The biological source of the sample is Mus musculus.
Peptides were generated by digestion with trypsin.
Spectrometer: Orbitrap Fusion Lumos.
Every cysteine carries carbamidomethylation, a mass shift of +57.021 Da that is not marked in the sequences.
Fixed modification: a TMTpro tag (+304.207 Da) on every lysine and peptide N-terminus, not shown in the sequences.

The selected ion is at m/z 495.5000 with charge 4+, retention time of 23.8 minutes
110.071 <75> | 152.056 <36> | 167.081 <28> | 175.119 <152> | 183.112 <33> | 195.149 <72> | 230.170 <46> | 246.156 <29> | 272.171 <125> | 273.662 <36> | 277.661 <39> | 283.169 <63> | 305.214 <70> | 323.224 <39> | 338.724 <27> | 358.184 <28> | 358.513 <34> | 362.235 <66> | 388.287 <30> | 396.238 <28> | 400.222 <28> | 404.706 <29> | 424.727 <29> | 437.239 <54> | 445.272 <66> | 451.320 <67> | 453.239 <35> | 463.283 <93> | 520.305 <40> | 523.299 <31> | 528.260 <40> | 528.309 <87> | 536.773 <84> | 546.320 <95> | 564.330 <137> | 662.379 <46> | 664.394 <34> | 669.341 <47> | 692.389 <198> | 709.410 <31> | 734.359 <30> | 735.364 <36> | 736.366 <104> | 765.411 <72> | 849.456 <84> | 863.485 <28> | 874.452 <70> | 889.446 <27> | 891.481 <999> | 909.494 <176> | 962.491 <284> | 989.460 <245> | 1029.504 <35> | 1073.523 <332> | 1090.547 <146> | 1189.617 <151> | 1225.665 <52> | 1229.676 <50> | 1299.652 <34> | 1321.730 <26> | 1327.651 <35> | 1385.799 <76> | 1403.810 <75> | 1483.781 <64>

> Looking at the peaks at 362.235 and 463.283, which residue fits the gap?
The two peaks differ by 101.048; this matches threonine (T), residue mass 101.048.

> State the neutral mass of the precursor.
It is 1977.971 Da, since (m/z − 1.00728) × 4 gives that value.

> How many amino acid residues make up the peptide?
Length: 15 residues.

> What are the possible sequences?
GTTQVQGGT[+79.9663]AEHRPR [0.99]

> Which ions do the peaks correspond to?
110.07 = immonium H, 175.12 = y1, 272.17 = y2, 283.17 = y4²⁺, 305.21 = whole tag, 362.24 = b1, 424.73 = y7-H3PO4²⁺, 445.27 = b2-H2O, 453.24 = y8-H3PO4²⁺, 463.28 = b2, 546.32 = b3-H2O, 564.33 = b3, 664.39 = a4, 692.39 = b4, 765.41 = y6, 962.49 = y9-H3PO4, 1090.55 = y10-H3PO4, 1189.62 = y11-H3PO4

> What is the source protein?
Protein TANC1 (Tanc1, Q0VGY8), residues 1702 to 1716.

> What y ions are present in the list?
y1, y2, y4 and y6.

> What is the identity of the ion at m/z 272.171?
The signal at m/z 272.171 corresponds to y2, namely the last 2 residues (PR), charge 1+.